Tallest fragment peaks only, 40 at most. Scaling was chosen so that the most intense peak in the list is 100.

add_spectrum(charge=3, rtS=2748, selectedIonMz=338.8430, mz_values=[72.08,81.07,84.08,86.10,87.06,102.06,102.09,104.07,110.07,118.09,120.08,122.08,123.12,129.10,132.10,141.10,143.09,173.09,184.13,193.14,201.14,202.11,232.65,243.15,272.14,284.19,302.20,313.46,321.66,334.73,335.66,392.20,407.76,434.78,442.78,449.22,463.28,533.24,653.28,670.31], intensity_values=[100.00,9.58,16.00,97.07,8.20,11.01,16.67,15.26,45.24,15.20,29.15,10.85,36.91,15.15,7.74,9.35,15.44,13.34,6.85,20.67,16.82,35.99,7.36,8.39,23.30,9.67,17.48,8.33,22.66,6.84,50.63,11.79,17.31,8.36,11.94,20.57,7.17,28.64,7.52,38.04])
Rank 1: RDFNHINV [0.98]
PTMs: none; Chemical formula: C44H67N15O13; Precursor mass error: +2.8 ppm; Share of listed intensity explained: 55%; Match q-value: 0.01; Protein match: Large ribosomal subunit protein uL6 (RPL9, P32969); Protein positions: 36-43; Protein's organism: Homo sapiens
Peaks accounted for: 72.08 V immonium, 86.10 L/I immonium, 335.66 b5++, 110.07 H immonium, 670.31 b5, 120.08 F immonium, 533.24 b4, 272.14 b2, 449.22 b7++, 118.09 y1, 392.20 b6++, 87.06 N immonium, 653.28 b5-NH3

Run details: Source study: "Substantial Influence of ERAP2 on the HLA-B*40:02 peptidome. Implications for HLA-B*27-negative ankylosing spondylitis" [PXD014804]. The sample material stems from Homo sapiens. Sample conditions: strain: HMy2.C1R transfected with HLA-B*40:02; material: B lymphoblastoid cells; extract: HLA class I-bound peptides (W6/32 immunoaffinity, acid elution). Take into account that no protease digestion was applied to these peptides. The spectra come from Q Exactive, and fragmentation was by HCD.